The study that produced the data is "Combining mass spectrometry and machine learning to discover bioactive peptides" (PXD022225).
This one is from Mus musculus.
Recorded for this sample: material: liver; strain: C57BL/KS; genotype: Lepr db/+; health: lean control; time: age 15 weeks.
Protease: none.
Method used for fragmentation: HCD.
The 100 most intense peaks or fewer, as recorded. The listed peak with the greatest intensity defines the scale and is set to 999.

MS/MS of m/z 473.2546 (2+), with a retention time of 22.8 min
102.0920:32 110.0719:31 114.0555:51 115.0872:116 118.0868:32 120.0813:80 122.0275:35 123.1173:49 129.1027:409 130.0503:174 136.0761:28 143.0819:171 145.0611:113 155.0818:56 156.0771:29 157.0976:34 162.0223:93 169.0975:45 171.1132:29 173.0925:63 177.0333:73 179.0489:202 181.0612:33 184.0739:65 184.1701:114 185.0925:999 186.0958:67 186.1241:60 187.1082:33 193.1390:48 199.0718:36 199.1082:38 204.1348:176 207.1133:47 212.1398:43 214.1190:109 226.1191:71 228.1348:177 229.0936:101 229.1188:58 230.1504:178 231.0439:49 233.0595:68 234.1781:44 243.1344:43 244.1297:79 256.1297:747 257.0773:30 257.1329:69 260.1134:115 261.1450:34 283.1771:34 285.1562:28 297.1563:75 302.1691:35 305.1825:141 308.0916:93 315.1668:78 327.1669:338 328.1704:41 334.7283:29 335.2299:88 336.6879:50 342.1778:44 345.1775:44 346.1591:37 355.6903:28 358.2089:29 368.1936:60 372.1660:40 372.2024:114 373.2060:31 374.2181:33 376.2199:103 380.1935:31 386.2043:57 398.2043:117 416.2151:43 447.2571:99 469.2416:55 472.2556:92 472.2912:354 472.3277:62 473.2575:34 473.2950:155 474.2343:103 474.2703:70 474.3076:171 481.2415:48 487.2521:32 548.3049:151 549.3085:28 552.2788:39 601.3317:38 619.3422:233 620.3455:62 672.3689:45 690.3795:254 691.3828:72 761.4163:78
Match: [Acetyl]-AAAAATAATKG
Estimated confidence: high
Modifications: acetylation on the N-terminus
Chemical formula: C39H68N12O15
Theoretical neutral mass: 944.4927 Da
Bond coverage: 9 of 10
From protein: Very-long-chain (3R)-3-hydroxyacyl-CoA dehydratase 2 (Hacd2, Q9D3B1)
Species: Mus musculus
Assigned peaks: 114.06 = b1; 115.09 = int. AA-28; 143.08 = int. AA; 155.08 = int. AT-18; 157.10 = a2; 173.09 = int. AT; 185.09 = b2; 186.10 = b2 iso1; 186.12 = y2-18; 187.11 = y2-17; 204.13 = y2; 212.14 = int. TK-18; 214.12 = int. AAA; 226.12 = int. AAT-18; 228.13 = a3; 230.15 = int. TK; 244.13 = int. AAT; 256.13 = b3; 257.13 = b3 iso1; 285.16 = int. AAAA; 305.18 = y3; 315.17 = int. AAAT; 327.17 = b4; 328.17 = b4 iso1; 336.69 = y8-18^2+; 345.18 = int. TAAT; 358.21 = y4-18; 372.20 = y9-18^2+; 376.22 = y4; 380.19 = b5-18; 398.20 = b5; 447.26 = y5; 473.26 = prec^2+; 481.24 = b6-18; 548.30 = y6; 549.31 = y6 iso1; 552.28 = b7-18; 601.33 = y7-18; 619.34 = y7; 620.35 = y7 iso1; 672.37 = y8-18; 690.38 = y8; 691.38 = y8 iso1; 761.42 = y9